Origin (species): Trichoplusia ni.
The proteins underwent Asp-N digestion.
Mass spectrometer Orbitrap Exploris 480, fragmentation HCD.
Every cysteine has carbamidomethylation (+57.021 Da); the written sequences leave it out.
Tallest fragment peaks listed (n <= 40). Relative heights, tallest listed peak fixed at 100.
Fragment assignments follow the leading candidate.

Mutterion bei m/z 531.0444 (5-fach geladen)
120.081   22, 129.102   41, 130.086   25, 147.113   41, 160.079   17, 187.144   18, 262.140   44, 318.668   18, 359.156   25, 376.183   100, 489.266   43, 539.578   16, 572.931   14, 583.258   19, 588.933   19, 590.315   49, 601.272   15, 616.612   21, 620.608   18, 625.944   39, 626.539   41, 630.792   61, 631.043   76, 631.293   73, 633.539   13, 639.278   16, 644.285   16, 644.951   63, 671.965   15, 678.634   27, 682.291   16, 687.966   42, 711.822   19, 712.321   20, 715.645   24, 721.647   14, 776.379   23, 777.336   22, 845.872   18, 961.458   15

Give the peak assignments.
147.113: y1 +K, 262.140: y2 +D, 376.183: y3 +N, 489.266: y4 +I, 590.315: y5 +T, 776.379: y7 +GE, 961.458: y9 +GQ, 620.608: y16 3+, 712.321: y18 3+ +FQ, 777.336: b12 2+, 845.872: b13 2+ +H, 583.258: b14 3+ +G, 625.944: b15 3+ +Q, 644.951: b16 3+ +G, 687.966: b17 3+ +E, 721.647: b18 3+ +T, 129.102: y1-H2O, 130.086: y1-NH3, 359.156: y3-NH3, 120.081: imm(F)

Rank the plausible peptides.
{"MTRQFQSRCPTCHGQGETINDK": "99%"}